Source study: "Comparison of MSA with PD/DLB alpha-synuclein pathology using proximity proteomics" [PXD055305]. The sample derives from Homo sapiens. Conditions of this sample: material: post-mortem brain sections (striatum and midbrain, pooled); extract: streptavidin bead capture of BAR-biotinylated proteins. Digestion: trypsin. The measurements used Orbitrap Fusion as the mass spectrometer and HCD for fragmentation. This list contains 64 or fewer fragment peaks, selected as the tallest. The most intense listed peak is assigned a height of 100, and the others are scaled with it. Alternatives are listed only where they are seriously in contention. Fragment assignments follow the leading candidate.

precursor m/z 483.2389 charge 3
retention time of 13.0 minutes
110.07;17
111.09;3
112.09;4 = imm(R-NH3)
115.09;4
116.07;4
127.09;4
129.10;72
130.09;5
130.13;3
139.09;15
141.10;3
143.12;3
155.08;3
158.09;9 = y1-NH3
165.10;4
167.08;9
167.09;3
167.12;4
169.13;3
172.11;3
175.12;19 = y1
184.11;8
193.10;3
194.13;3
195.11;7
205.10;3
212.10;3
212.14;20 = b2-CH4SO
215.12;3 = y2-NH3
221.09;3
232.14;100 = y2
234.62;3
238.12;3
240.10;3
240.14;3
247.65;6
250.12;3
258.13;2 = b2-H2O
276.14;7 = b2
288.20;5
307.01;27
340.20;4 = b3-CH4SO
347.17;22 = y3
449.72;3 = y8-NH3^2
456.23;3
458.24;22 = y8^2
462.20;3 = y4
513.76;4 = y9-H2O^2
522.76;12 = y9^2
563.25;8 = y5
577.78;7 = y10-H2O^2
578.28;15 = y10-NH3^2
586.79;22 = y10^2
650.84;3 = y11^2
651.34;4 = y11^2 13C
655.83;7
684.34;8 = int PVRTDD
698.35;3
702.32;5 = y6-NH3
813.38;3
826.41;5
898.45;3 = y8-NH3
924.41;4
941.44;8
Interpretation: M[+15.9949]KQEPVRTDDGR
Probability: 99%
Modifications: oxidation on M1
Mass error: +4.4 ppm
Share of listed intensity explained: 53%
Bond coverage: 9 of 11
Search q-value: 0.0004
Protein match: Rho-related GTP-binding protein RhoB (RHOB, P62745)
Measured neutral mass: 1446.695 Da
Order taken from the database: P5-R7